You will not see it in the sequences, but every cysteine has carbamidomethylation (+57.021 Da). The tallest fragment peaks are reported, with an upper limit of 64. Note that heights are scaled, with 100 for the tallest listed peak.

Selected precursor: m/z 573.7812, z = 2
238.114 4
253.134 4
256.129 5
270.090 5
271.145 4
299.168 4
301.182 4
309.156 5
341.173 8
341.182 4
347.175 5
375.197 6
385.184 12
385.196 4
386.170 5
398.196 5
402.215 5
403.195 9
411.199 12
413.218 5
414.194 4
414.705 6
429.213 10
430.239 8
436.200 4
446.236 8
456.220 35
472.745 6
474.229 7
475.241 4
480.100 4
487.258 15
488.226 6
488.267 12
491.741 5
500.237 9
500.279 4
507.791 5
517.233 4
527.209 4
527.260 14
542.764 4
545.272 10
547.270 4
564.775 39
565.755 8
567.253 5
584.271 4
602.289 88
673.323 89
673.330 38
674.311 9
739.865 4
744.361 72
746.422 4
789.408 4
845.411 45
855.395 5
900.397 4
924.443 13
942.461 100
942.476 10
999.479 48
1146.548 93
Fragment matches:
430.239	y4
487.258	y5 +G
602.289	y6 +N[Deamidated]
673.330	y7 +A
744.361	y8 +A
845.411	y9 +T
942.461	y10 +P
999.479	y11 +G
500.237	y11++
403.195	b4
474.229	b5 +A
545.272	b6 +A
413.218	y4-NH3
584.271	y6-H2O
924.443	y10-H2O
491.741	y11-NH3++
385.184	b4-H2O
456.220	b5-H2O
527.260	b6-H2O
446.236	a5
564.775	p-H2O++
1146.548	p
256.129	GPT internal
341.182	PTAA internal
Possible sequences:
- FGPTAAN[Deamidated]GSPAR (prob. 99%)
Precursor mass error: +1.1 ppm; Explained intensity: 69%; Bonds covered: 8 of 11; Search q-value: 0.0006; Source protein: Putative NADH dehydrogenase/NAD(P)H nitroreductase CCNA_00059 (CCNA_00059, B8GXF0); Organism: Caulobacter vibrioides

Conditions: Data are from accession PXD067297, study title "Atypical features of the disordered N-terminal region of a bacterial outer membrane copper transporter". Source organism: Caulobacter vibrioides NA1000. Caulobacter vibrioides strains with mutated or truncated PcoB (outer membrane copper transporter) and PcoA were compared by proteomics of periplasmic/outer membrane fractions. The study asks how the PcoB N-terminal domain affects PcoA and PcoB abundance and stability. Periplasmic/OM extraction with Zwittergent, FASP digestion with trypsin or trypsin/Glu-C, nanoElute C18 column, timsTOF Pro PASEF, Mascot search. Sample details: strain: NA1000; medium: PYE. Proteolytic enzyme: trypsin. Note that the instrument was timsTOF Pro.